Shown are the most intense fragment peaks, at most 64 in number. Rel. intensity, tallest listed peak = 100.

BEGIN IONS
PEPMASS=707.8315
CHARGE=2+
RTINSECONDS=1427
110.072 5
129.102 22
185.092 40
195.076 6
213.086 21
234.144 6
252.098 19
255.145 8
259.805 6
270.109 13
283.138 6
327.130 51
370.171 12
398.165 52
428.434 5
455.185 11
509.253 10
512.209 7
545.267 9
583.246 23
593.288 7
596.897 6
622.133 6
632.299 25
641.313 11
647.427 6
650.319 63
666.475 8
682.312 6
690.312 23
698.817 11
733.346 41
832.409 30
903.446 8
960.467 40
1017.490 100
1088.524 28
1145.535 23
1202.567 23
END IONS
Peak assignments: 234.144: y2 +SK | 545.267: y5 +SSH | 632.299: y6 +S | 733.346: y7 +T | 832.409: y8 +V | 903.446: y9 +A | 960.467: y10 +G | 1017.490: y11 +G | 509.253: y11 2+ | 1088.524: y12 +A | 1145.535: y13 +G | 1202.567: y14 +G | 650.319: y15 2+ +P | 213.086: b2 +DP | 270.109: b3 +G | 327.130: b4 +G | 398.165: b5 +A | 455.185: b6 +G | 512.209: b7 +G | 583.246: b8 +A | 682.312: b9 +V | 129.102: y1-H2O | 593.288: y14-NH3 2+ | 641.313: y15-H2O 2+ | 195.076: b2-H2O | 252.098: b3-H2O | 185.092: a2 | 370.171: a5 | 698.817: prec-H2O 2+ | 283.138: int(PGGA) | 110.072: Imm-H
Sequence: DPGGAGGAVTSSSHSK [high, 99%]
Formula: C56H91N19O24
Error: +0.0 ppm
Matched intensity: 92%
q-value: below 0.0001
From protein: Protein FAM83H (Fam83h, Q148V8)
Taxon: Mus musculus
Order taken from the database: S12-H14, S15-K16

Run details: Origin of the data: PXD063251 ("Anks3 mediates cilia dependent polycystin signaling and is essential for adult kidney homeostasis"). The biological source of the sample is Mus musculus. Sample conditions: strain: Pkd1 flox/flox; Pax8rtTA; TetOCre; material: primary kidney cell culture; extract: anti-Anks3 immunoprecipitate, 75 kDa gel band. Digestion protease: trypsin. Note that the instrument was Q Exactive Plus.